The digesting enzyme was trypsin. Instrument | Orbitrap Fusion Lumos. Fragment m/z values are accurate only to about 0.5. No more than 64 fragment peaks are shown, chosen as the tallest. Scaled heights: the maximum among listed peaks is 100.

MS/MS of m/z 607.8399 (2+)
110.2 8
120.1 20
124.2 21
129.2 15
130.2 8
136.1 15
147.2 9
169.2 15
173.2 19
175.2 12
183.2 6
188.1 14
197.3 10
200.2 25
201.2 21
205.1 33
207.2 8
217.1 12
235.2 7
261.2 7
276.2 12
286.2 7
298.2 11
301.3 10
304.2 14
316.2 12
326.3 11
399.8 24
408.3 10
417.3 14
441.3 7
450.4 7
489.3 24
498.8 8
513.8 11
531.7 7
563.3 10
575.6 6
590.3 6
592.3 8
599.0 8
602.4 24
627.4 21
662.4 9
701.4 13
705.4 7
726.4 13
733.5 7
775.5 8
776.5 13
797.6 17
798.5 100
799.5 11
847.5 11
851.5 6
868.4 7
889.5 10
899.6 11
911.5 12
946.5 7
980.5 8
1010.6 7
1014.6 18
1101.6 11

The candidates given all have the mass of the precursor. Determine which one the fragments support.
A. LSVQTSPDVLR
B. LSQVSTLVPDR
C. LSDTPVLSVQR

(C)
How many b and y ions match? 5 for A, 5 for B and 16 for C.

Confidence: firm
Assignments:
173.2 → a2
175.2 → y1
183.2 → b2-H2O
201.2 → b2
286.2 → y2-NH3
298.2 → b3-H2O
316.2 → b3
399.8 → y7++
417.3 → b4
441.3 → y8-H2O++
450.4 → y8++
489.3 → y4
599.0 → precursor-H2O++
602.4 → y5
701.4 → y6
726.4 → b7
798.5 → y7
799.5 → y7 13C
899.6 → y8
1014.6 → y9
1101.6 → y10